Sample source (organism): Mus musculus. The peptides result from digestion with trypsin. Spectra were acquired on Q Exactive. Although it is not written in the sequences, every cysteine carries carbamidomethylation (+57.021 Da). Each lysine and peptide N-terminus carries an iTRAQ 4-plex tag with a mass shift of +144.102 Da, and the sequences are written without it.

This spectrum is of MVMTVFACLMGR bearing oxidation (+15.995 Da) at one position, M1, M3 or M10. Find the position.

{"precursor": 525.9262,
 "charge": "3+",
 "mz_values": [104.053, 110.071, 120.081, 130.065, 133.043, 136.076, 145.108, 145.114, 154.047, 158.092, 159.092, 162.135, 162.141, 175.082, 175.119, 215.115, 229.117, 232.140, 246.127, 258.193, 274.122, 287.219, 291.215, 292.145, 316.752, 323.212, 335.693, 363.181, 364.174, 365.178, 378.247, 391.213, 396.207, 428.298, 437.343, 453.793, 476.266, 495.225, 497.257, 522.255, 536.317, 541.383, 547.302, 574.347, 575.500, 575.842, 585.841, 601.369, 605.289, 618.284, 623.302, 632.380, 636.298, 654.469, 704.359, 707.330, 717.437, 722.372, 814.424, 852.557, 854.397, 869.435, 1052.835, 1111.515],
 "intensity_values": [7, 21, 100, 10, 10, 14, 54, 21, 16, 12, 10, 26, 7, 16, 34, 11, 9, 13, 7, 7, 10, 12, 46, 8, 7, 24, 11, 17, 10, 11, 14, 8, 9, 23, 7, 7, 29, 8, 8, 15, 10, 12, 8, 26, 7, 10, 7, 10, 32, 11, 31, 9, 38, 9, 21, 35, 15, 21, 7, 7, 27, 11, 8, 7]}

Assigned site M1: M[Oxidation]VMTVFACLMGR. Placement on M1 fits b1+ at 292.145 and b2+ at 391.213; placement on M3 does not. Placement on M1 fits b4+ at 623.302, y5+ at 636.298 and y6+ at 707.330; placement on M10 does not.

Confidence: very high, 99%
Peak labels: 120.081 [imm F]; 145.108 [tag ion]; 636.298 [y5+]; 707.330 [y6+]; 175.119 [y1+]; 605.289 [b4-H2O+]; 623.302 [b4+]; 476.266 [y4+]; 854.397 [y7+]; 722.372 [b5+]; 704.359 [b5-H2O+]; 363.181 [y3+]; 522.255 [b3+]; 232.140 [y2+]; 158.092 [y1-NH3+]; 869.435 [b6+]; 215.115 [y2-NH3+]; 133.043 [imm C(cam)]; 274.122 [int CL]; 391.213 [b2+]; 292.145 [b1+]; 246.127 [int CL-CO]; 104.053 [imm M]